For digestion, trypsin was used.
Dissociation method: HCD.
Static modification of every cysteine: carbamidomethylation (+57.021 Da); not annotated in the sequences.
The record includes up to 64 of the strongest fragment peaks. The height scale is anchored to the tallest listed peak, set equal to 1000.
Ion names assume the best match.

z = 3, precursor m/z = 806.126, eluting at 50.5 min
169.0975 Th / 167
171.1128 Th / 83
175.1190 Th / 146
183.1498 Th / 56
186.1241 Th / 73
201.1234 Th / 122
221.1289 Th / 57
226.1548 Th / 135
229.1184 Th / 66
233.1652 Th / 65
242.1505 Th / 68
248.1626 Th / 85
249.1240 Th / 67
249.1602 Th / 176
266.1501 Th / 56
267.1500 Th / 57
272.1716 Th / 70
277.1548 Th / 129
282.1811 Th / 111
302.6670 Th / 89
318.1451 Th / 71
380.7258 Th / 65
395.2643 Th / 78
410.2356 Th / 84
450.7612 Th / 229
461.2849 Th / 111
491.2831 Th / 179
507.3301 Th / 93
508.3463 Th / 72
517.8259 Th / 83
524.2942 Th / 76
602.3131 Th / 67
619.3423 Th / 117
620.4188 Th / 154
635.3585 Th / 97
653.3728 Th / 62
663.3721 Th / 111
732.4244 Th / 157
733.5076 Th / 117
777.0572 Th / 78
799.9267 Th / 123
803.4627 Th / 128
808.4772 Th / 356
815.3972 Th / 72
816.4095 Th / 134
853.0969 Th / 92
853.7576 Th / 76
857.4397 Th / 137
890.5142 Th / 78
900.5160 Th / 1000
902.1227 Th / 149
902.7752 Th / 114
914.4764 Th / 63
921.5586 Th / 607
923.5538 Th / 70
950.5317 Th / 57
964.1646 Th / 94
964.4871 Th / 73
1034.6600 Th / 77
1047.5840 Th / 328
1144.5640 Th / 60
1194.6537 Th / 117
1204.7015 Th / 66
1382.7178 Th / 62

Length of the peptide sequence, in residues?
The peptide is 23 residues long.

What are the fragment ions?
mz,ion
248.1626,y2 +TK
491.2831,y5 +GSV
619.3423,y6 +Q
732.4244,y7 +L
803.4627,y8 +A
900.5160,y9 +P
450.7612,y9(2+)
1047.5840,y10 +F
524.2942,y10(2+)
1194.6537,y11 +F
171.1128,b2 +LG
808.4772,b8
921.5586,b9 +L
461.2849,b9(2+)
517.8259,b10(2+) +L
602.3131,y6-17
890.5142,b17-18(2+)
169.0975,int(PA)
201.1234,int(LS)
221.1289,int(TF-28)
226.1548,int(PK)
242.1505,int(LQ)
249.1240,int(TF)
282.1811,int(PAL)
395.2643,int(PALL)
507.3301,int(PKPAL)
508.3463,int(PALLL)

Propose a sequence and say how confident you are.
LGMPKPALLLSTFFPALQGSVTK
Assignment confidence: confident, 99%

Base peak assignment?
Peak at m/z 900.5160, assigned y9: the last 9 residues (PALQGSVTK), charge 1+.

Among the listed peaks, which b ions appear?
b2, b8, b9 and b10.

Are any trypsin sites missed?
Count: 0.

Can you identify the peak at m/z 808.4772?
The ion at m/z 808.4772 is b8, corresponding to the first 8 residues (LGMPKPAL), charge 1+.